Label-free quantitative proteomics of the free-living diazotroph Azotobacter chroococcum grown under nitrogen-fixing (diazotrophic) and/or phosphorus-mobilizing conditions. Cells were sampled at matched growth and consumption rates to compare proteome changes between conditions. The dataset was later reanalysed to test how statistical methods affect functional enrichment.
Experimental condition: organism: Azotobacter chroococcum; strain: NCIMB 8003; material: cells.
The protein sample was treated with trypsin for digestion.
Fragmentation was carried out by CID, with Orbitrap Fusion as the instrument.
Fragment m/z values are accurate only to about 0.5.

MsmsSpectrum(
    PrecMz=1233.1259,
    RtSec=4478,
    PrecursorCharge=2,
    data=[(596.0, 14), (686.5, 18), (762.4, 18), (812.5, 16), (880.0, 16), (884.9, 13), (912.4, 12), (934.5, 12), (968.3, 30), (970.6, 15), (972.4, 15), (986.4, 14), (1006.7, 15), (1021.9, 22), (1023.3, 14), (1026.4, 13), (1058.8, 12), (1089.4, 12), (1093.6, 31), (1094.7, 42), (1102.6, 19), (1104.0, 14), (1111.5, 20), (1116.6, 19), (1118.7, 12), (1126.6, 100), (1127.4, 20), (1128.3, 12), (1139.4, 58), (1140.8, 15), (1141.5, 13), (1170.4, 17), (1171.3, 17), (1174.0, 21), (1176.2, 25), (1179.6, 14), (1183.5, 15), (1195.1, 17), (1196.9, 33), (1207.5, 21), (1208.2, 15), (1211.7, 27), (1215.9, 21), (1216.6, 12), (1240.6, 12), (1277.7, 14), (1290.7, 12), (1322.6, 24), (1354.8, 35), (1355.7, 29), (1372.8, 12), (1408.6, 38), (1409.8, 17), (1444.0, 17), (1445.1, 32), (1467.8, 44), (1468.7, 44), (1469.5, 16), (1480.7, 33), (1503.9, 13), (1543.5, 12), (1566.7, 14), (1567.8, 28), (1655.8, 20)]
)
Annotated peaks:
912.4  y(8)
970.6  a(9)
1093.6  b(10)-18
1094.7  b(10)-17
1111.5  b(10)
1139.4  y(10)
1207.5  b(11)-18
1240.6  y(11)
1354.8  y(12)
1355.7  y(12)+i
1467.8  y(13)
1468.7  y(13)+i
1566.7  y(14)
Candidate: LTPENWSAVINTNLNGMFNTTK
How sure: 90%
Modified residues: none; Chemical formula: C108H169N29O35S; Monoisotopic mass: 2464.2057 Da; Matched intensity: 27%; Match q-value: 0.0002; Residues the ladder does not order: L1-A8, N13-L14, N15-K22